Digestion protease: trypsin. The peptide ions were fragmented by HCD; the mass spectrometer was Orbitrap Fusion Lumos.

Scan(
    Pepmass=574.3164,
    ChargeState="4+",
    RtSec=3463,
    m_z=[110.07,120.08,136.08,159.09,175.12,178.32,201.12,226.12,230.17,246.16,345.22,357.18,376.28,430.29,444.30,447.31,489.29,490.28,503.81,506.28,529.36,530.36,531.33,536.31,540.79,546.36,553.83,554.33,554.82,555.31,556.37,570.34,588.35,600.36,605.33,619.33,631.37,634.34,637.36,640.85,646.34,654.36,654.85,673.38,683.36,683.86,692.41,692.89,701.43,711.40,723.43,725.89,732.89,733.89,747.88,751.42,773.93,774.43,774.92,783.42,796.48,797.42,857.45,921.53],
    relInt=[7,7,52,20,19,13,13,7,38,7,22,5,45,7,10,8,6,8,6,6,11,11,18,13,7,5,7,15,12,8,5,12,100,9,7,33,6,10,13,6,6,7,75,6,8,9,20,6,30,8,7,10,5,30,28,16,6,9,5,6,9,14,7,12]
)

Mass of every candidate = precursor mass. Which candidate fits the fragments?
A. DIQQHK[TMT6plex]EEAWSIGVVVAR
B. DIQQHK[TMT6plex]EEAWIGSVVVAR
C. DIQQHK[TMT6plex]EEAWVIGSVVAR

Best fit: C

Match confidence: 99%
Annotation:
  110.07 immonium H
  159.09 immonium W
  175.12 y1
  201.12 a2
  230.17 intact tag
  246.16 y2
  345.22 y3
  357.18 b3
  444.30 y4
  490.28 b6 2+
  531.33 y5
  570.34 y6-H2O
  588.35 y6
  619.33 b8 2+
  654.85 b9 2+
  701.43 y7
  747.88 b10 2+
  797.42 b11 2+